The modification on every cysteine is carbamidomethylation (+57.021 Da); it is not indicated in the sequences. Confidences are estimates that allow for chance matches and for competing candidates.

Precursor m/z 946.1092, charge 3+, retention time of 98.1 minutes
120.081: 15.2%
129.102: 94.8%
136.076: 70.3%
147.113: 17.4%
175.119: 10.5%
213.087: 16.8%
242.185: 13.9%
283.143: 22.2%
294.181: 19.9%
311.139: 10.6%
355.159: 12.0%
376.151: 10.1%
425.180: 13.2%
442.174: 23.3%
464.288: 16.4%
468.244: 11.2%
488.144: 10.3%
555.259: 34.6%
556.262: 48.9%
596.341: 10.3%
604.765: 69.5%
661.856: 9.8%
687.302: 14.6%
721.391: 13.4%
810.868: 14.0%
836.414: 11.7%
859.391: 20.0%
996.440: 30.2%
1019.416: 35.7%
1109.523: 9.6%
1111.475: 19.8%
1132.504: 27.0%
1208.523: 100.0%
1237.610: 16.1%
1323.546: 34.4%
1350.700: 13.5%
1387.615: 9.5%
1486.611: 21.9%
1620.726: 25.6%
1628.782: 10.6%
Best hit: IKPEGAIQNNDGLYDPDCDEQGLFK
Confidence in the match: secure, 99%
Runners-up: none
Mods: only the fixed ones | Molecular formula: C122H186N32O44S | Error: +1.3 ppm | Bonds covered: 13 of 24 | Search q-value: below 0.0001 | Protein match: Epithelial cell adhesion molecule (Epcam, Q99JW5) | Location: 82-106 | Taxon: Mus musculus
Explained peaks: [(1208.523, "y10"), (129.102, "y1-18"), (136.076, "imm. Y"), (604.765, "y10(2+)"), (1323.546, "y11"), (996.440, "y8"), (1486.611, "y12"), (294.181, "y2"), (1111.475, "y9"), (147.113, "y1"), (213.087, "internal DP"), (464.288, "y4"), (1237.610, "b12"), (120.081, "imm. F"), (242.185, "b2"), (1350.700, "b13"), (721.391, "y6"), (355.159, "internal PEGA"), (836.414, "y7"), (468.244, "internal PEGAI"), (1628.782, "b15"), (488.144, "internal DPDC"), (596.341, "b6"), (376.151, "internal YDP")]

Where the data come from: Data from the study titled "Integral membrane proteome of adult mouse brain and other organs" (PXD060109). Organism: Mus musculus. Recorded for this sample: genotype: wild type; material: lung; extract: integral membrane fraction (carbonate-extracted); time: adult. The proteins had been digested by trypsin.